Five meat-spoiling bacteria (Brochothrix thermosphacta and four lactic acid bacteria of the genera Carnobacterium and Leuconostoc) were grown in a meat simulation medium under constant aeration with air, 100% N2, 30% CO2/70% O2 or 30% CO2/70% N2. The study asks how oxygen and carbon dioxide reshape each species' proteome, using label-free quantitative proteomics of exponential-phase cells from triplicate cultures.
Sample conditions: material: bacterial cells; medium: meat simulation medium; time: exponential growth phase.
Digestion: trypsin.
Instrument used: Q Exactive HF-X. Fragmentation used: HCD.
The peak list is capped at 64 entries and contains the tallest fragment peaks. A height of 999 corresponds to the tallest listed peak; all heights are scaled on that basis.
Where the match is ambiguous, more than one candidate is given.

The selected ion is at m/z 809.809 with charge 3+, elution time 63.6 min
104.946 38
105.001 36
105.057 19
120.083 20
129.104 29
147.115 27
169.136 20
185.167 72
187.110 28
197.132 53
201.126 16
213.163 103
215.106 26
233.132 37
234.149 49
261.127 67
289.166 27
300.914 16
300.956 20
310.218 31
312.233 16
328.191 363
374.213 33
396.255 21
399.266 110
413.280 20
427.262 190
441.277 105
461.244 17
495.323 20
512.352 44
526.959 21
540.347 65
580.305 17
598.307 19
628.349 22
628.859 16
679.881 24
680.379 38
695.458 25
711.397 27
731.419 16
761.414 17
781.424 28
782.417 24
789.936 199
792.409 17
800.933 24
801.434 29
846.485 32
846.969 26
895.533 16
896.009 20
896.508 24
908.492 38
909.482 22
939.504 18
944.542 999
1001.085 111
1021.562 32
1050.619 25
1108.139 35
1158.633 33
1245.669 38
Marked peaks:
944.542	y17++
328.191	b3
789.936	y14++
427.262	b4
1001.085	y18++
399.266	a4
441.277	LDVL internal
213.163	b2
185.167	a2
540.347	b5
197.132	PV internal
512.352	a5
1108.139	y20++
846.485	y15++
310.218	VLP internal
781.424	y14-NH3++
187.110	DV-CO internal
289.166	y3
215.106	DV internal
1050.619	y19++
896.508	y16++ isotope
169.136	PV-CO internal
896.009	y16++
Peptide call: VLDVLPVIPPEIRPMVQLEGGR
Probability: 0.90
Other possibilities: n/a
Elemental formula: C110H187N29O30S
Share of listed intensity explained: 72%
Backbone bonds with an ion: 8 of 21
Source protein: DNA-directed RNA polymerase subunit beta' (rpoC, P77839)
Taxon: Brochothrix thermosphacta
Neutral mass: 2426.405 Da
Termini: one end was not made by the enzyme
Order not fixed by the main ion series: V1-L2, P9-E19, G20-R22